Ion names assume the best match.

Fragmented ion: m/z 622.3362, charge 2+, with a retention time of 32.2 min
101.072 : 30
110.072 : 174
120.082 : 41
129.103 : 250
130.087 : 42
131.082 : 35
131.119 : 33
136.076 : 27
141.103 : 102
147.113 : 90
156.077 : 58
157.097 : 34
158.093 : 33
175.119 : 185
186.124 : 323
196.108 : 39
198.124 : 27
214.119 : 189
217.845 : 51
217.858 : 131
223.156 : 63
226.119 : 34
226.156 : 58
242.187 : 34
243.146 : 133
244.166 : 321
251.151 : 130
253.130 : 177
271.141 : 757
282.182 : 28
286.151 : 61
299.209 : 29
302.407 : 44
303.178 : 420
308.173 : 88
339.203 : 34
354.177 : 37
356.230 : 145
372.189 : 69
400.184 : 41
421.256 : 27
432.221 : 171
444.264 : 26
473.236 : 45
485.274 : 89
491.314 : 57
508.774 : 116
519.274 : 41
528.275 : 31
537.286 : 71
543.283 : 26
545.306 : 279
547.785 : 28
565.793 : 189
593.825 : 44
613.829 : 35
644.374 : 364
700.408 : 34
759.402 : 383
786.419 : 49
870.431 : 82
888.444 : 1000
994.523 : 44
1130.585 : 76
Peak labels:
175.12 → y1 +R
303.18 → y2 +Q
432.22 → y3 +E
545.31 → y4 +L
644.37 → y5 +V
759.40 → y6 +D
888.44 → y7 +E
1130.59 → y8 +K[GG]
565.79 → y8(2+)
356.23 → b2 +LK[GG]
485.27 → b3 +E
158.09 → y1-17
286.15 → y2-17
528.28 → y4-17
870.43 → y7-18
339.20 → b2-17
613.83 → prec-17(2+)
354.18 → K[GG]E-18 internal
372.19 → K[GG]E internal
101.07 → imm(Q)
Top hit: LK[GG]EDVLEQR
Reliability: 0.99
Runners-up: -
PTMs: a diglycine remnant of ubiquitin on K2 | Elemental formula: C52H90N16O19 | Theoretical neutral mass: 1242.6568 Da | Precursor mass error: +0.8 ppm | Matched intensity: 47% | Bonds covered: 8 of 8 | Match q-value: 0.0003 | Protein match: U3 small nucleolar RNA-interacting protein 2 (RRP9, O43818) | Observed mass: 1242.658 Da

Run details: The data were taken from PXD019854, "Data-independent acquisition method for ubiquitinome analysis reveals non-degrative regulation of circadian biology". Sample source (organism): Homo sapiens. Proteins were cut into peptides with trypsin. MS instrument: Q Exactive | fragmentation: HCD.